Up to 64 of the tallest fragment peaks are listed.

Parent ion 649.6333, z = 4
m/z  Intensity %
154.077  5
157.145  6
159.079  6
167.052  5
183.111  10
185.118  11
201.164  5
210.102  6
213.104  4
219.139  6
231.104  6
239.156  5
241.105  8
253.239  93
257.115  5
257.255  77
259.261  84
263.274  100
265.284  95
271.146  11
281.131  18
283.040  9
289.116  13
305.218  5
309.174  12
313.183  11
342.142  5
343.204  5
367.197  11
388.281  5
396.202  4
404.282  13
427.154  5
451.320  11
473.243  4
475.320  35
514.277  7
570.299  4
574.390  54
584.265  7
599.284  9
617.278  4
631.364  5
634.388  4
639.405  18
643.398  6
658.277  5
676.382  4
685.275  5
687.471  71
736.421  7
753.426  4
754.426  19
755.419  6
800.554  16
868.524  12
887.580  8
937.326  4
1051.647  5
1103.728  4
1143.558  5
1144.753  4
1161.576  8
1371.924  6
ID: [TMTpro]-VAVLISGTGSNLQALIDSTK[TMTpro]
How sure: 99%
Elemental formula: C102[13C]14H201N25[15N]4O36
Intensity explained: 25%
Backbone bonds with an ion: 10 of 19
Precursor neutral mass: 2594.504 Da
Stretches of unproven order: G7-Q13, A14-I16, S18-T19
Peak labels: 404.282 (b1+), 451.320 (y1+), 475.320 (b2+), 574.390 (b3+), 639.405 (y3+), 687.471 (b4+), 736.421 (y4-H2O+), 754.426 (y4+), 800.554 (b5+), 887.580 (b6+), 1051.647 (y7+)

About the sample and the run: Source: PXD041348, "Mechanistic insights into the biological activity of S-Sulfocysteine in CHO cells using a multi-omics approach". The material is from Cricetulus griseus. Experimental condition: run type: fraction series; strain: CHO-K1 GS; material: cells; extract: tryptic peptides, high pH reversed-phase fraction; fraction: fraction 1. Enzymatic digestion was performed using trypsin. Tandem mass spectra were obtained on timsTOF Pro.